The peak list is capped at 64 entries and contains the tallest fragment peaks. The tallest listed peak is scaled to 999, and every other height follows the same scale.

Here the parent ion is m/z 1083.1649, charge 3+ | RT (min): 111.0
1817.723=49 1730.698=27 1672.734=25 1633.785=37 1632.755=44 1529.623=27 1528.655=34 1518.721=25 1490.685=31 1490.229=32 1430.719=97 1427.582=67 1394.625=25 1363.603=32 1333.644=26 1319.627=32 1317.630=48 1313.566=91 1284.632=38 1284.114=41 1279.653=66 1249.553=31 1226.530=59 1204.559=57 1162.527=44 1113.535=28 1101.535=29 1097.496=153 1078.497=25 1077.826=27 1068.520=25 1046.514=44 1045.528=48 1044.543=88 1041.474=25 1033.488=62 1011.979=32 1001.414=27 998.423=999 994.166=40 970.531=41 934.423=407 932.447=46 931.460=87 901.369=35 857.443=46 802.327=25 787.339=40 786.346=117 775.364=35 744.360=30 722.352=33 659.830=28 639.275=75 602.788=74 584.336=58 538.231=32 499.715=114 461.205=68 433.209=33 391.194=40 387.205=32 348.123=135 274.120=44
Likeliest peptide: M(+15.99)AEIGKEGVLC(+57.02)LLSDSTNSEVPDFTM(+15.99)SER - 0.99
Elemental formula: C134H219N35O52S3
Calculated monoisotopic mass: 3246.4730 Da
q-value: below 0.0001
Taxon: Bacillus atrophaeus
Observed mass: 3246.473 Da
Order not fixed by the main ion series: M1-E3, G5-E7, G8-V9, D15-S16, S27-R29
Fragment assignments:
274.120	internal LC(+57.02)
348.123	b3
387.205	internal LC(+57.02)L
391.194	y3
433.209	a4
461.205	b4
499.715	y8++
538.231	y4
602.788	b11++
639.275	y5
775.364	b7
786.346	y6
901.369	y7
931.460	b9
934.423	y8-CH4SO
998.423	y8
1033.488	y9-CH4SO
1044.543	b10
1097.496	y9
1162.527	y10-CH4SO
1204.559	b11
1226.530	y10
1313.566	y11
1317.630	b12
1363.603	y12-CH4SO
1427.582	y12
1430.719	b13
1528.655	y13
1730.698	y15
1817.723	y16

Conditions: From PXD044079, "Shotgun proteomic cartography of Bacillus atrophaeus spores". This one is from Bacillus atrophaeus ATCC 9372. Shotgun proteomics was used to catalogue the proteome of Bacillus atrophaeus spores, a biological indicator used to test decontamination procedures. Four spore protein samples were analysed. Recorded for this sample: strain: ATCC 9372; material: spores; extract: SDS-PAGE single band, trypsin digest. Proteins were subjected to digestion with trypsin. Instrument | Q Exactive HF.